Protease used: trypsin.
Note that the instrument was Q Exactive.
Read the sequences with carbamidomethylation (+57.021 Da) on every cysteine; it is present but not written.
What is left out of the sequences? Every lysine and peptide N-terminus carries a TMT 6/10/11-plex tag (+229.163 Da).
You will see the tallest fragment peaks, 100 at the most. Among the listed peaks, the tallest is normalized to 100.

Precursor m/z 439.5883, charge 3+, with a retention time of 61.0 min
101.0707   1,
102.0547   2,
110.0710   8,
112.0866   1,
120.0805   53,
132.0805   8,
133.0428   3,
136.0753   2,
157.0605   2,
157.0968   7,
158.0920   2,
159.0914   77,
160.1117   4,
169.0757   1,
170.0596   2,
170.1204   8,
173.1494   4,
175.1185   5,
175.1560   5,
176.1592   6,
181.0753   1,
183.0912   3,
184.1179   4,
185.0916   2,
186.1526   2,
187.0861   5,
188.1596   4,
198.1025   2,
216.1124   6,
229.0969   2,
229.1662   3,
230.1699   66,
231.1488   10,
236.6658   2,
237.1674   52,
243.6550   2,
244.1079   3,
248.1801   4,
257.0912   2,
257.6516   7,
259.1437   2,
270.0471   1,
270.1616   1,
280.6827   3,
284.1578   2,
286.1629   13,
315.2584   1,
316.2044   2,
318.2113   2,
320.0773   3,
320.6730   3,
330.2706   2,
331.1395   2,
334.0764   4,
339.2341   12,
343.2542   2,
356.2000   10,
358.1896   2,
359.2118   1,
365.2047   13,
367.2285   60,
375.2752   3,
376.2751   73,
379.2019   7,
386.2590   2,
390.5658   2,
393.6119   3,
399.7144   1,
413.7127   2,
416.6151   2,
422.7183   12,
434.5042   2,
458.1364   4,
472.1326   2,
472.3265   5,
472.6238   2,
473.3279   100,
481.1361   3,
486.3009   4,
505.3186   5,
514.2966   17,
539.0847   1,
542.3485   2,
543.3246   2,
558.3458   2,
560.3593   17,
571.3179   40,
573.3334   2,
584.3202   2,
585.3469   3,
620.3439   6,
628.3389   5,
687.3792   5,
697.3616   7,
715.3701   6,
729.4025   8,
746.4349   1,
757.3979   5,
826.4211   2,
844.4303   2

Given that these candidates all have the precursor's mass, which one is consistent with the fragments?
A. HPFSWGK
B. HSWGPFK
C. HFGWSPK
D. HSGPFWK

Best fit: C

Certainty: 95%
Assignments: {"imm(H)": 110.0710, "imm(F)": 120.0805, "internal SP-28": 157.0968, "imm(W)": 159.0914, "b1^2": 184.1179, "internal SP": 185.0916, "internal GW-28": 216.1124, "intact tag": 230.1699, "y2^2": 237.1674, "internal GW": 244.1079, "b2^2": 257.6516, "y3^2": 280.6827, "b3^2": 286.1629, "internal GWS": 331.1395, "a1": 339.2341, "b1": 367.2285, "y1": 376.2751, "b4^2": 379.2019, "b5-18^2": 413.7127, "b5^2": 422.7183, "y2": 473.3279, "a2": 486.3009, "b2": 514.2966, "y3-18": 542.3485, "a3": 543.3246, "y3": 560.3593, "b3": 571.3179, "a4": 729.4025, "y4": 746.4349, "b4": 757.3979, "b5-18": 826.4211, "b5": 844.4303}